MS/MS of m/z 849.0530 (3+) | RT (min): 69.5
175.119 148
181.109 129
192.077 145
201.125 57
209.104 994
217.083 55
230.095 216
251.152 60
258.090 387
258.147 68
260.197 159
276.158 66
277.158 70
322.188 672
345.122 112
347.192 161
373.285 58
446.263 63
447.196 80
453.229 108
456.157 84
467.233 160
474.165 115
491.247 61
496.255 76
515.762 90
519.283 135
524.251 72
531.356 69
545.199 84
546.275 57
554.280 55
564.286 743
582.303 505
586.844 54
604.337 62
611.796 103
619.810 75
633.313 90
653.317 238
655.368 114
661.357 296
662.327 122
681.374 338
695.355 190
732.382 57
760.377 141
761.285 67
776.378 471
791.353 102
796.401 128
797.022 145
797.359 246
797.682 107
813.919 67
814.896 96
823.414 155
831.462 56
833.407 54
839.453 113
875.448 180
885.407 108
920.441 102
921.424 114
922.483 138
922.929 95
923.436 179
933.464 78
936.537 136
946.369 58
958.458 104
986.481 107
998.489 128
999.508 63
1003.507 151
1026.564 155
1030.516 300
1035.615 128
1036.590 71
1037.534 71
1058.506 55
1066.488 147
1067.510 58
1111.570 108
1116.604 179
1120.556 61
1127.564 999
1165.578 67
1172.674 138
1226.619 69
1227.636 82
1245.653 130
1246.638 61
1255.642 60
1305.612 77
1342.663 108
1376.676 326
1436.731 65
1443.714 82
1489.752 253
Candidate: GVPC[+57.0215]SEASEGQTSQPPHDVPYFR (0.99)
Mods: carbamidomethylation on C4
Monoisotopic mass: 2544.1340 Da
Precursor error: +1.3 ppm
Cleavages seen: 16 of 22
Order taken from the database: G1-V2, P3-C4, S5-E6, S8-E9, G10-Q11, P20-Y21
Assigned peaks:
y1	175.119
y2	322.188
y4	582.303
y5	681.374
y6	796.401
y7	933.464
y7^2+	467.233
y8	1030.516
y8^2+	515.762
y9	1127.564
y9^2+	564.286
y10	1255.642
y11	1342.663
y12	1443.714
y14^2+	814.896
y16^2+	922.929
y17^2+	958.458
y19^2+	1066.488
y21^3+	797.022
y10-17^2+	619.810
internal PC[+57.0215]S	345.122
internal PPHD	447.196
internal PC[+57.0215]SE	474.165
y21^3+ 13C	797.359
y16^2+ 13C	923.436

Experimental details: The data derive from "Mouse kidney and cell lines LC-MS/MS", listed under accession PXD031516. Biological source: Mus musculus. Sample conditions: genotype: wild type. Proteolytic enzyme: trypsin. Note that fragmentation was by HCD.